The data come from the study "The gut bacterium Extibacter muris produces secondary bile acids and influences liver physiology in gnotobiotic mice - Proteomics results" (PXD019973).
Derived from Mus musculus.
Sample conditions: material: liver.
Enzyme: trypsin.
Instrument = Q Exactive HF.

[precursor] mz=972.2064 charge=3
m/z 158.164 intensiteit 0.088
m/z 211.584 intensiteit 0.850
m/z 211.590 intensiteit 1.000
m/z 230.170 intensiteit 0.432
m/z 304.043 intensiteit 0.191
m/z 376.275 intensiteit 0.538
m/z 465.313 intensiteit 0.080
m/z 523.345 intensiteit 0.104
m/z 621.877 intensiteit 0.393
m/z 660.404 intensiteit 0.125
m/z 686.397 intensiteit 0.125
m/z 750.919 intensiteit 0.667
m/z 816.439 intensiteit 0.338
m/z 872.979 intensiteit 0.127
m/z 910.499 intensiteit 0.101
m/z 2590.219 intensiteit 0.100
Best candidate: [+229.1629]-LK[+229.1629]TQPTDEEMLFIYSHFK[+229.1629] (confidence 0.99)
Precursor mass error: +1.9 ppm
Share of listed intensity explained: 58%
Backbone bonds with an ion: 10 of 17
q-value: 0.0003
Protein: Acyl-CoA-binding protein (Dbi, P31786)
Residues: 16-33
Organism: Mus musculus
Observed mass: 2913.597 Da
Stretches of unproven order: L1-Q4, P5-D7, F12-I13, Y14-S15
Matched peaks: 750.919: b9 2+, 376.275: y1, 230.170: tag ion, 621.877: b7 2+, 816.439: b10 2+, 872.979: b11 2+, 660.404: y3, 686.397: b8 2+, 523.345: y2, 910.499: y5, 465.313: b4 2+